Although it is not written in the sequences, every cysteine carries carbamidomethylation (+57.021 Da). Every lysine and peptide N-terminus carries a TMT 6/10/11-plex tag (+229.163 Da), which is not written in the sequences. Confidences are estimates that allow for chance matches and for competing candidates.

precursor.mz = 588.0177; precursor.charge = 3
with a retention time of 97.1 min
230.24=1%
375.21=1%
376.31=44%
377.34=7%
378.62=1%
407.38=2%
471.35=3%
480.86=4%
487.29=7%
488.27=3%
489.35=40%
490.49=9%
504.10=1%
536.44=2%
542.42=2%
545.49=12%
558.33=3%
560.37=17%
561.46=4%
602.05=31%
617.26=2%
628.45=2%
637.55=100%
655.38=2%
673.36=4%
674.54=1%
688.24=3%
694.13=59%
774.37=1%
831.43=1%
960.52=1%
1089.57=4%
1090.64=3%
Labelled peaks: b11^2+ (637.55) | b12^2+ (694.13) | y1 (376.31) | y2 (489.35) | b10^2+ (602.05) | y3 (560.37) | y8^2+ or b9^2+ (545.49) | y2 13C (490.49) | y1 13C (377.34) | b3 (487.29) | b8^2+ (480.86) | y3 13C (561.46) | b5 (673.36) | y2-H2O (471.35) | a4 (558.33) | b3 13C (488.27) | b11-H2O^2+ (628.45) | b8 (960.52) | b6 (774.37) | b5 13C (674.54) | b7 (831.43)
Top hit: GTVVSTGEELAIK (0.99)
Mods: only the fixed ones; Precursor error: +1.3 ppm; Share of listed intensity explained: 94%; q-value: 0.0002; Protein: non-specific serine/threonine protein kinase (PAPYR_9415, A0ABQ8U8H0); Organism: Paratrimastix pyriformis; Precursor neutral mass: 1761.031 Da; Stretches of unproven order: G1-V3, V4-S5, E9-L10

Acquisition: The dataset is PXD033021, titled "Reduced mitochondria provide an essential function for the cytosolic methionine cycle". Sample source (organism): Paratrimastix pyriformis. Recorded for this sample: material: cells; tmt channels: differential centrifugation subcellular fractions (LOPIT). Proteins were proteolysed with trypsin. Note that the data were acquired on Orbitrap Fusion with CID fragmentation. Expect fragment mass errors of up to 0.5 m/z.